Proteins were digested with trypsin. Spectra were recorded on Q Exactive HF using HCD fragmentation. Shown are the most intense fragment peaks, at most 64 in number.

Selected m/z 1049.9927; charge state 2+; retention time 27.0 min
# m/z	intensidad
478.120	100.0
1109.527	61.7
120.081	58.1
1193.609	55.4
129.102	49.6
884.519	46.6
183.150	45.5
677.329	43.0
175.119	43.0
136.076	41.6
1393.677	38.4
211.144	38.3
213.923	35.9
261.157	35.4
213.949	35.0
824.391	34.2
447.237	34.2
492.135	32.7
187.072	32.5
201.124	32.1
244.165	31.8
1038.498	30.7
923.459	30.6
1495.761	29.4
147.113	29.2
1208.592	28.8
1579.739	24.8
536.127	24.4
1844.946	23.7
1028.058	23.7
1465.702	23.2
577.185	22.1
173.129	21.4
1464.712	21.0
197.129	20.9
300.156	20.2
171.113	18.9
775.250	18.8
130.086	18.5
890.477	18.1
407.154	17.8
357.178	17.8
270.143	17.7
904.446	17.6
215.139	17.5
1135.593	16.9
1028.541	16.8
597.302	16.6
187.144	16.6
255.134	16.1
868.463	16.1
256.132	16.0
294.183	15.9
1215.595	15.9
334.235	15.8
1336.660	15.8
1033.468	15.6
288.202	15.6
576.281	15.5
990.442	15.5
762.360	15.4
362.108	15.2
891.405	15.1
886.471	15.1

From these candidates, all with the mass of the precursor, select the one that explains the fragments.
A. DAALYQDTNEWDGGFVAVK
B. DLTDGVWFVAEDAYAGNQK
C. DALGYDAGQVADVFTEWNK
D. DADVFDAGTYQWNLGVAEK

Selected: C, DALGYDAGQVADVFTEWNK. The counts of b and y ions that match are 2 for A, 1 for B, 18 for C and 2 for D.

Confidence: firm
Identified fragments: 120.081 immonium F; 129.102 y_1-H2O; 130.086 y_1-NH3; 136.076 immonium Y; 147.113 y_1; 187.072 b_2; 261.157 y_2; 300.156 b_3; 357.178 b_4; 407.154 int(GYDA); 447.237 y_3; 576.281 y_4; 677.329 y_5; 824.391 y_6; 891.405 y_16-H2O^2+; 923.459 y_7; 990.442 b_10; 1038.498 y_8; 1109.527 y_9; 1208.592 y_10; 1336.660 y_11; 1393.677 y_12; 1464.712 y_13; 1579.739 y_14